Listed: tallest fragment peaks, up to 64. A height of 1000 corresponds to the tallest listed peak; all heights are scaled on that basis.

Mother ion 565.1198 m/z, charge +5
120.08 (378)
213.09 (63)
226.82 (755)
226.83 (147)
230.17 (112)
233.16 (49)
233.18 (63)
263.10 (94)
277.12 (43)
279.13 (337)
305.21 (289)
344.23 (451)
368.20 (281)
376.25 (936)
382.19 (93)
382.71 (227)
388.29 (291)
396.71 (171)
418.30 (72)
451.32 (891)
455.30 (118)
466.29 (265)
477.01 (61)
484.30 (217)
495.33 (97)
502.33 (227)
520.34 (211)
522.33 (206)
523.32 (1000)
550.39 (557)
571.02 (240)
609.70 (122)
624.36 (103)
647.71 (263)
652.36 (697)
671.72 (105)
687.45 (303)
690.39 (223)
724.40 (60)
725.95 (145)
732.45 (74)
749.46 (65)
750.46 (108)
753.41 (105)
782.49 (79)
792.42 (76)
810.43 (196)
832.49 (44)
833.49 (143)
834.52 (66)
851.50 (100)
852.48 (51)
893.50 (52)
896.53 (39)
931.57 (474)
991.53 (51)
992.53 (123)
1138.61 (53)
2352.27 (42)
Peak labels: 120.08 = Imm-F, 263.10 = internal DF, 277.12 = internal FE, 305.21 = whole tag, 344.23 = y3^2, 376.25 = b1, 382.19 = internal PFH, 451.32 = y1, 455.30 = y6^3, 466.29 = y5^2, 484.30 = y7^3, 495.33 = a2, 502.33 = internal SK(+304.21)-H2O, 520.34 = internal SK(+304.21), 523.32 = b2, 550.39 = y2, 571.02 = y9^3, 624.36 = a3, 647.71 = y11^3, 652.36 = b3, 687.45 = y3, 690.39 = y13^3, 725.95 = y7^2, 753.41 = b4, 782.49 = y8^2, 792.42 = b5-H2O, 810.43 = b5, 834.52 = y4, 931.57 = y5
Candidates, best first:
1. (+304.21)-AFETGADDFISK(+304.21)PFHVK(+304.21) 99%
Modified residues: a TMTpro tag on the N-terminus, a TMTpro tag on K12 and a TMTpro tag on K17 | Precursor mass error: -0.2 ppm | Bond coverage: 15 of 16 | Protein's organism: Bdellovibrio bacteriovorus | Residues whose order the peaks leave open: none

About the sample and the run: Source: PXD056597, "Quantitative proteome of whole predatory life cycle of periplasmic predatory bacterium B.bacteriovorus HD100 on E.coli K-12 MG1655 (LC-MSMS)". The sample material stems from Bdellovibrio bacteriovorus HD100. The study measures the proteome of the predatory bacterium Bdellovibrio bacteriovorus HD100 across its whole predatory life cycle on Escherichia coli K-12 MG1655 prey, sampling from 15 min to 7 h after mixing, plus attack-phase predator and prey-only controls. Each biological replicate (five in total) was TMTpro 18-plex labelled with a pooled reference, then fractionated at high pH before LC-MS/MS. Experimental condition: strain: HD100 and K-12 MG1655; material: cell pellet; genotype: wild type; medium: Ca/HEPES buffer. enzyme=trypsin. The instrument was Orbitrap Fusion Lumos.